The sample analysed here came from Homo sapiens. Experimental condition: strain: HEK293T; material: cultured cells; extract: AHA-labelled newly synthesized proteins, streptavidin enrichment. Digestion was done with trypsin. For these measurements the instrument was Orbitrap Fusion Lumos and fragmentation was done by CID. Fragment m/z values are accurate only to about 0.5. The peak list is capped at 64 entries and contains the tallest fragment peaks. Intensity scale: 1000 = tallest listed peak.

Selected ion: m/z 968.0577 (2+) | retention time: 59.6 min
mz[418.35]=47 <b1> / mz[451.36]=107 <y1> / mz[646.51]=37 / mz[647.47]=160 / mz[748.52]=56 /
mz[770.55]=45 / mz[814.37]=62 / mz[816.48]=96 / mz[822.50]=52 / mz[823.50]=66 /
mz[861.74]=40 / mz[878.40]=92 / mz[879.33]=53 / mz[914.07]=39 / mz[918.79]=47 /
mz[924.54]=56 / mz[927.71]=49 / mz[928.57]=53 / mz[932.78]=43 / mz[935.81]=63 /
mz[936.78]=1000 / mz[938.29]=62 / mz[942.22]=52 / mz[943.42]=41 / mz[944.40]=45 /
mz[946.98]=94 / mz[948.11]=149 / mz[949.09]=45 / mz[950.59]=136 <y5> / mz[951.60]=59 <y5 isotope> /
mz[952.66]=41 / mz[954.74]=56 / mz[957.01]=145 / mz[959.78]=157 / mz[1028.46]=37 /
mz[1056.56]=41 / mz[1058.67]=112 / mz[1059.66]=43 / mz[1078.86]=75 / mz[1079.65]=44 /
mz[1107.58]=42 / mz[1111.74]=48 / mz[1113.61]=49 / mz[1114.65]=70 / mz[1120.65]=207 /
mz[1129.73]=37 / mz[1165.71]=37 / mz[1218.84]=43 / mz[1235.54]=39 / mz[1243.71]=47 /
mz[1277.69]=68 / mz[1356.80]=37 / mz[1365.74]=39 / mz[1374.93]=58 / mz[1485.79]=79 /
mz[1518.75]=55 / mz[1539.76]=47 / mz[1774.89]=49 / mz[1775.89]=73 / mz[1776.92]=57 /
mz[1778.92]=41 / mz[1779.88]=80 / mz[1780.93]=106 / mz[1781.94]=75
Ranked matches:
#1 (tmtpro)-LQIYYQELEK(tmtpro), 0.80
#2 (tmtpro)-LTHSLQEELEK(tmtpro), 0.05
More than one peptide fits the precursor and some of the fragments.
Observed mass: 1934.101 Da